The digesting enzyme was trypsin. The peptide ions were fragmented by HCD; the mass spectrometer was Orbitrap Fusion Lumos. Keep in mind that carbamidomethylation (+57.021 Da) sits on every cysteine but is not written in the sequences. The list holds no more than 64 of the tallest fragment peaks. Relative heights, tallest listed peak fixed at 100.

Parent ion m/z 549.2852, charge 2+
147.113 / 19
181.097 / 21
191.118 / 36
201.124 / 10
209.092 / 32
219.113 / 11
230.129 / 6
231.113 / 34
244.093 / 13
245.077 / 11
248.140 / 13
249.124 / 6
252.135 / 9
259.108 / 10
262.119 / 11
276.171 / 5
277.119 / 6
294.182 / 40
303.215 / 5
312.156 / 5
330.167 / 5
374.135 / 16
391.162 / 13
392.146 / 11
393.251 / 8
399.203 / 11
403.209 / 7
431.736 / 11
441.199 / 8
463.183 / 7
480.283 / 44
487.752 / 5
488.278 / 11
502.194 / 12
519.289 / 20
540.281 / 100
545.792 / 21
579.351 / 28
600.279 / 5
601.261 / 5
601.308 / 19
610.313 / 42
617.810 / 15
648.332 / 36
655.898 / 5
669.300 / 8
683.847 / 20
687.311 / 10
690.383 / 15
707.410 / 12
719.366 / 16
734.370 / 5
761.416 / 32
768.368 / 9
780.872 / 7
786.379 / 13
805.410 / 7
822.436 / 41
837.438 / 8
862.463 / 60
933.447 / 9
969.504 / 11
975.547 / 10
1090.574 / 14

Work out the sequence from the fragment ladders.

Since the precursor at m/z 549.2852 has charge 2+, its neutral mass is 1096.556 Da.

y ions in order from the C-terminus, measured from water plus a proton (19.018):
y1 147.113: +128.095 = K
y2 294.182: +147.069 = F
y3 393.251: +99.069 = V
y4 480.283: +87.032 = S
y5 579.351: +99.068 = V
y6 707.410: +128.059 = Q
y7 822.436: +115.026 = D
y8 969.504: +147.068 = F
From the last y ion to the whole peptide (MH+): 128.06 = Q

Match = QFDQVSVFK, mass (calc.) = 1096.555 Da.

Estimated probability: 99%
Peak annotations: 147.113 y1 +K, 294.182 y2 +F, 393.251 y3 +V, 480.283 y4 +S, 579.351 y5 +V, 707.410 y6 +Q, 822.436 y7 +D, 969.504 y8 +F, 391.162 b3 +QFD, 276.171 y2-H2O, 690.383 y6-NH3, 805.410 y7-NH3, 403.209 y7-NH3(2+), 259.108 b2-NH3, 374.135 b3-NH3, 502.194 b4-NH3, 600.279 b5-H2O, 601.261 b5-NH3, 687.311 b6-H2O, 786.379 b7-H2O, 933.447 b8-H2O, 248.140 a2, 540.281 p-H2O(2+), 244.093 int(DQ)